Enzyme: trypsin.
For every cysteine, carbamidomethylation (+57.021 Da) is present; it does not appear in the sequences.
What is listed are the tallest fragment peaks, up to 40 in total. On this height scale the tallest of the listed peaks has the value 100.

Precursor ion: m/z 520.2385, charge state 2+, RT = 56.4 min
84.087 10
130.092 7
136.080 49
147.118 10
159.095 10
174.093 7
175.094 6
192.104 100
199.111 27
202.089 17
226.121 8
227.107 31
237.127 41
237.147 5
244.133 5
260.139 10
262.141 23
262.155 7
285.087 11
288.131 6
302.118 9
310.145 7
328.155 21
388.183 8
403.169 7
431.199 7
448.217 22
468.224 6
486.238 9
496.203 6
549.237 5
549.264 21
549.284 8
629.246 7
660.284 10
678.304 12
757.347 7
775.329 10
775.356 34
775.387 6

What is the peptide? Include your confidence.
YTPETWDK
Posterior probability: 99%

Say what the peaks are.
- y6, 775.36
- y2, 262.14
- y3, 448.22
- y4, 549.26
- y5, 678.30
- y6(2+), 388.18
- y6-18, 757.35

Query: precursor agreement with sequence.
Error in ppm: -3.2 (calculated m/z 520.2402).

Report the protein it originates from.
5'-nucleotidase, lipoprotein e(P4) family (RGC63_07010, A0A293V141, Helicobacter pylori), residues 95 to 102 (shared; other genes: 37).

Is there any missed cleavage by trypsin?
No site was missed.

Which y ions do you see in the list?
y2, y3, y4, y5 and y6.